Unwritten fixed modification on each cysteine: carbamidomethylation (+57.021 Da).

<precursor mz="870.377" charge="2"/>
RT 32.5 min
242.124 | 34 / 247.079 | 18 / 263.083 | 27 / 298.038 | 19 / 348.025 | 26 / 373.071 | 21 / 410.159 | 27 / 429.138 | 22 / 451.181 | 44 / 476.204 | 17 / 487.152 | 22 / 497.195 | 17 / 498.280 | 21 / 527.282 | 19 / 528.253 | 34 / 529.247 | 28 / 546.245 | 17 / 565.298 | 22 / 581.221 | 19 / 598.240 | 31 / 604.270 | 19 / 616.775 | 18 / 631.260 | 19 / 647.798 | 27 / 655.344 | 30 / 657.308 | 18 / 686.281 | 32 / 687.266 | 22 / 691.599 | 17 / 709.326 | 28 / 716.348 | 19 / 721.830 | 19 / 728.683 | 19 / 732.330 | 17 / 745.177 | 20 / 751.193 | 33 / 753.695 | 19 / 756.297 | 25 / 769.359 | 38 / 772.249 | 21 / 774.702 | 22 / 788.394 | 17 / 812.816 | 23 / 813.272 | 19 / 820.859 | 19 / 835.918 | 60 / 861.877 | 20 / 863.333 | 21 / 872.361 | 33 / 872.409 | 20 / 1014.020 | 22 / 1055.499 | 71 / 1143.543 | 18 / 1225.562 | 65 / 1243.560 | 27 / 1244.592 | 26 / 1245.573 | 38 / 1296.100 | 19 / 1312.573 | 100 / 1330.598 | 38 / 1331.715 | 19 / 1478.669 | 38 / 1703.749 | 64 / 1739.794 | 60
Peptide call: HGLAFGADTNASTSFDE
P(correct): 85%
Not ruled out: none found
Modified residues: none
Molecular formula: C74H106N20O29
Theoretical neutral mass: 1738.7435 Da
Matched intensity: 33%
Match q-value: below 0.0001
Observed mass: 1738.739 Da
Cleavage: one end was not made by the enzyme
Order not shown by the fragments: H1-D8, T9-N10, D16-E17
Assigned peaks:
mz,ion
263.08,y2+
410.16,y3+
497.20,y4+
598.24,y5+
756.30,y7+
769.36,b8+
1055.50,b11+
528.25,b11++
1243.56,b13+
1330.60,b14+
565.30,b6-H2O+
1225.56,b13-H2O+
1312.57,b14-H2O+
861.88,prec-NH3++
451.18,int TSFD

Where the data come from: Origin (species): Caulobacter vibrioides NA1000. The sample: strain: NA1000; medium: PYE. Protein cleavage by trypsin. Measured on timsTOF Pro.